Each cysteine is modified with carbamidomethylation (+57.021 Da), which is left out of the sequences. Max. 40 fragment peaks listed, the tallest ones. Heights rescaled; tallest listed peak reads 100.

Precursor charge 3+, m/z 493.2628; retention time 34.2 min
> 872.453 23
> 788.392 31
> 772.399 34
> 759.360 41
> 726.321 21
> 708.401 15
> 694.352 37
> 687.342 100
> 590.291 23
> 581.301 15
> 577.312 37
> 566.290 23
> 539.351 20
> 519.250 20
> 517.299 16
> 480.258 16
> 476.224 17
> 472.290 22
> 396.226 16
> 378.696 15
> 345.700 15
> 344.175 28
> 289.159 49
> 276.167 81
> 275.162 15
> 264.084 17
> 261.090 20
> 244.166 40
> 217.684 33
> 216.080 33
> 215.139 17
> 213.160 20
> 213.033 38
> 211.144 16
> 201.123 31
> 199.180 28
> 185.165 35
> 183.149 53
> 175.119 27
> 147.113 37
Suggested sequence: PLASAHLTPAAGDTR
Certainty: 99%
Modifications: none | Elemental formula: C63H104N20O21 | Calculated mass: 1476.7685 Da | Precursor mass error: -1.3 ppm | Explained intensity: 44% | Bonds covered: 8 of 14 | From protein: Golgi brefeldin A resistant guanine nucleotide exchange factor 1 (GBF1, A0ABI0NXB0) | Organism: Bos taurus
Interpreted peaks:
175.119 → y1
183.149 → a2
211.144 → b2
215.139 → internal-LT
276.167 → y2
289.159 → b6^2
344.175 → y7^2
345.700 → b7^2
396.226 → b8^2
519.250 → y5
577.312 → b6
590.291 → y6
687.342 → y7
788.392 → y8

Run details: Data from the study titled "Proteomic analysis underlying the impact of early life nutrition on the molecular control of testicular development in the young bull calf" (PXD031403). The analysed material came from Bos taurus. Recorded for this sample: material: testes parenchyma. Digestion of the proteins employed trypsin. The measurements used Q Exactive as the mass spectrometer and HCD for fragmentation.